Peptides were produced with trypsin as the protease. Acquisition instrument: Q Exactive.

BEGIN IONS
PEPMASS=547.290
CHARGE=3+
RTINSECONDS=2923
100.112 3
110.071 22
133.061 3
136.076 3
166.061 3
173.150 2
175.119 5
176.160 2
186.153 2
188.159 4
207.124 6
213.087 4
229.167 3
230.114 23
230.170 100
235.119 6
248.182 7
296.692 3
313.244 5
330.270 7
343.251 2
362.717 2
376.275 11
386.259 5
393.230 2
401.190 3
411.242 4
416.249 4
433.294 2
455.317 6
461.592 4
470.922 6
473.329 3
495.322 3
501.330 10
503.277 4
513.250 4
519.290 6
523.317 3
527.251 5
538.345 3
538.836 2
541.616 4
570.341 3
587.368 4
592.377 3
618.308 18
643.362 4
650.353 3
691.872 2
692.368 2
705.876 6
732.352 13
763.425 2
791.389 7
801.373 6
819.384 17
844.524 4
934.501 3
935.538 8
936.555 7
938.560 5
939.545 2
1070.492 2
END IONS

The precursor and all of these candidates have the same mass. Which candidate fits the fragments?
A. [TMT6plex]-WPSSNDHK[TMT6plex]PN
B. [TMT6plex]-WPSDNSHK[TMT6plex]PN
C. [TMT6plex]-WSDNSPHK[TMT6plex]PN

[TMT6plex]-WSDNSPHK[TMT6plex]PN, listed as C. Matches among the b and y ions: 7 for A, 7 for B and 12 for C.

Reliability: 99%
Annotation: intact tag = 230.170, y2 = 230.114, H immonium = 110.071, b3 = 618.308, b5 = 819.384, b4 = 732.352, a5 = 791.389, b5-H2O = 801.373, b8^2 = 705.876, b7^2 = 527.251, b1 = 416.249, y5^2 = 411.242, y2-NH3 = 213.087, b2 = 503.277, y3 = 587.368, prec-NH3^3 = 541.616, y1 = 133.061, y3-NH3 = 570.341, PHK[TMT6plex] internal = 592.377, y4^2 = 362.717